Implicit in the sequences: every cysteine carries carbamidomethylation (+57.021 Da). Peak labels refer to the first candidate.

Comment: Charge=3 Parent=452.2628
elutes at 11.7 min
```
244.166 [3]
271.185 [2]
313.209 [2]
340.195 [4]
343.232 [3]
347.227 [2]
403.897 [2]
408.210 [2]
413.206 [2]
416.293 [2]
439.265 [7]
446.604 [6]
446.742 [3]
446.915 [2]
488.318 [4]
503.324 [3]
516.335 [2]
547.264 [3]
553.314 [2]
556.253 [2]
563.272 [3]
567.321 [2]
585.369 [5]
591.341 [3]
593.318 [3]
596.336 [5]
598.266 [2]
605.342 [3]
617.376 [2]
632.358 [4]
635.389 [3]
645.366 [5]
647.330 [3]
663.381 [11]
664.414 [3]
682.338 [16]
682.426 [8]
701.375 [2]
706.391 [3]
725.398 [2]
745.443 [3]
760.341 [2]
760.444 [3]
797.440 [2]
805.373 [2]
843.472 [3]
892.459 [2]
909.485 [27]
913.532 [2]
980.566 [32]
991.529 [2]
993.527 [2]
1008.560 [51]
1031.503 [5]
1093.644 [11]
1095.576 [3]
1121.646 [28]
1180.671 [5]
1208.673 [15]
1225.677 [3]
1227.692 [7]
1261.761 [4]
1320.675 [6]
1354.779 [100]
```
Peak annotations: 347.23 -> y3 +LSK | 503.32 -> y5 +GV | 632.36 -> y6 +E | 745.44 -> y7 +L | 913.53 -> y9 +PA | 313.21 -> b2 +RR | 909.49 -> b8 | 1008.56 -> b9 +V | 1121.65 -> b10 +L | 1208.67 -> b11 +S | 1180.67 -> y11-H2O | 593.32 -> b5-NH3 | 706.39 -> b6-NH3 | 892.46 -> b8-NH3 | 446.74 -> b8-NH3++ | 991.53 -> b9-NH3 | 596.34 -> b11-NH3++ | 980.57 -> a9 | 1093.64 -> a10 | 1354.78 -> p
Assignment: RREPALEGVLSK (confidence 99%)
Modified residues: none
Chemical formula: C58H103N19O18
Monoisotopic mass: 1353.7728 Da
Precursor mass error: -4.6 ppm
Intensity explained: 65%
Bond coverage: 9 of 11
Source protein: Oxysterol-binding protein-related protein 10 (Osbpl10, S4R1M9)
Organism: Mus musculus
Measured neutral mass: 1353.767 Da

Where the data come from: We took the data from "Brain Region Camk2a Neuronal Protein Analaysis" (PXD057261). The sample was obtained from Mus musculus. Sample details: extract: BONCAT-labelled protein enrichment (DBCO beads). Proteins were proteolysed with trypsin. Spectra were acquired on timsTOF Pro.